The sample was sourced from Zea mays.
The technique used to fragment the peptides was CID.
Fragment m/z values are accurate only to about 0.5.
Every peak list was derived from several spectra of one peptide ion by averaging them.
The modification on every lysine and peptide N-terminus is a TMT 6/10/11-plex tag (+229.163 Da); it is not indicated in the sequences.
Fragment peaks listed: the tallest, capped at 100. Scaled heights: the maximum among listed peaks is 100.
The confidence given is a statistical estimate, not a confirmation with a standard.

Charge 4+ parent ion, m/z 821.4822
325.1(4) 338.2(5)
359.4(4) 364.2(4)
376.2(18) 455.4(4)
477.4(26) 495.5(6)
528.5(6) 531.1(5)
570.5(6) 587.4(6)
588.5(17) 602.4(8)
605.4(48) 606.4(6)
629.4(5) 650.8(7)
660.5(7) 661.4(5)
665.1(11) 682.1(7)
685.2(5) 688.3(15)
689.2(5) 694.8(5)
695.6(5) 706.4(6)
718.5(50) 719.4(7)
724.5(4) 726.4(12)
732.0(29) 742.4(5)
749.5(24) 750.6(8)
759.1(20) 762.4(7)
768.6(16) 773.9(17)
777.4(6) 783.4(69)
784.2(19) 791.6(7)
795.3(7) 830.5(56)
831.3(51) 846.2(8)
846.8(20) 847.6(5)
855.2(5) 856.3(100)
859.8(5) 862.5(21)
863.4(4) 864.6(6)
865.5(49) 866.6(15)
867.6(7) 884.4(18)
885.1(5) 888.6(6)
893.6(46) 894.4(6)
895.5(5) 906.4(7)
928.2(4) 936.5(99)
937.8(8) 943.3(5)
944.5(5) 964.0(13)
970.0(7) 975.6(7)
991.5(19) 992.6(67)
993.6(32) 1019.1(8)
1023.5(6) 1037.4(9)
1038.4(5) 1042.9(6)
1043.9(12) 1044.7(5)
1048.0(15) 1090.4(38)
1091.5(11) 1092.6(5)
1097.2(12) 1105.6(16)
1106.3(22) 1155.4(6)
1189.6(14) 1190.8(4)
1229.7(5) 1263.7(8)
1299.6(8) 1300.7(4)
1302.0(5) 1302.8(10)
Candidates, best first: {"EATAFLLDVLKPNLPEHAFLQTK": 0.99}
Chemical formula: C145[13C]12H251N32[15N]3O40; Monoisotopic mass: 3281.8996 Da; Share of listed intensity explained: 60%; Bond coverage: 16 of 22; Residues whose order the peaks leave open: E1-A4, P12-L14, P15-E16
Fragment assignments: 856.3 [b19³⁺], 936.5 [y6], 783.4 [b17³⁺], 992.6 [b14²⁺], 830.5 [b11²⁺], 718.5 [y4], 865.5 [y5], 605.4 [y3], 893.6 [b20³⁺], 1090.4 [b8], 732.0 [y15³⁺], 477.4 [y2], 749.5 [b5], 862.5 [b6], 991.5 [y13²⁺], 376.2 [y1], 1105.6 [b16²⁺], 866.6 [y5 13C], 1048.0 [y14²⁺], 1189.6 [b9], 1091.5 [b8 13C], 1302.8 [b10], 602.4 [b4], 750.6 [b5 13C], 1299.6 [y9], 975.6 [b7], 719.4 [y4 13C], 587.4 [y3-H2O], 606.4 [y3 13C], 863.4 [b6 13C], 1190.8 [b9 13C], 1300.7 [y9 13C]